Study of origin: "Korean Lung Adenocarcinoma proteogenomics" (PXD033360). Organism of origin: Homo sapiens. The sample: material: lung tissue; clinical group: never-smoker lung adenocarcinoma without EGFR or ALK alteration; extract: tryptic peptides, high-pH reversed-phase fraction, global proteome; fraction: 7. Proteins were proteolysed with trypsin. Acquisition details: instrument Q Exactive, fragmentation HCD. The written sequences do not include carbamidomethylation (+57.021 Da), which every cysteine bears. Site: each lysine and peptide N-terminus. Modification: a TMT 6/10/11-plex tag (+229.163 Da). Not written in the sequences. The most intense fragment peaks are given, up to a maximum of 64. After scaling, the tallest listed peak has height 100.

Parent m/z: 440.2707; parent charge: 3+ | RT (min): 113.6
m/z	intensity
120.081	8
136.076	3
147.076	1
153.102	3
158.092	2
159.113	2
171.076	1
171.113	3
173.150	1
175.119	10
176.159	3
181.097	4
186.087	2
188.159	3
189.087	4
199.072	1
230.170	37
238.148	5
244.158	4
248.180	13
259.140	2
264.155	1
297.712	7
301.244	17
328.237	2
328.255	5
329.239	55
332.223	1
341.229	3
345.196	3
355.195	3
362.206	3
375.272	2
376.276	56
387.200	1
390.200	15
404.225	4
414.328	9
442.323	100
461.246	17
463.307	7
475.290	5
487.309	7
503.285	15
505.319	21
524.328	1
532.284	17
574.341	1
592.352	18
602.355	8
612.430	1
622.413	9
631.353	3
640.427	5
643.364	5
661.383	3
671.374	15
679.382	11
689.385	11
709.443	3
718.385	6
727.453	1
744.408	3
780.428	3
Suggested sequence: VIPTSSEK 99%
Chemical formula: C53[13C]8H105N11[15N]2O18
Mass error: -0.5 ppm
Cleavages seen: 7 of 7
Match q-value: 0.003
Organism: Homo sapiens
Neutral mass: 1317.790 Da
Fragment annotation: 442.323 = b2, 376.276 = y1, 329.239 = b1, 230.170 = intact tag, 505.319 = y2, 592.352 = y3, 301.244 = a1, 679.382 = y4, 622.413 = b4-H2O, 414.328 = a2, 487.309 = y2-H2O, 640.427 = b4, 189.087 = internal TS, 244.158 = y2-H2O++, 709.443 = b5-H2O, 780.428 = y5, 171.076 = internal TS-H2O, 612.430 = a4, 574.341 = y3-H2O, 727.453 = b5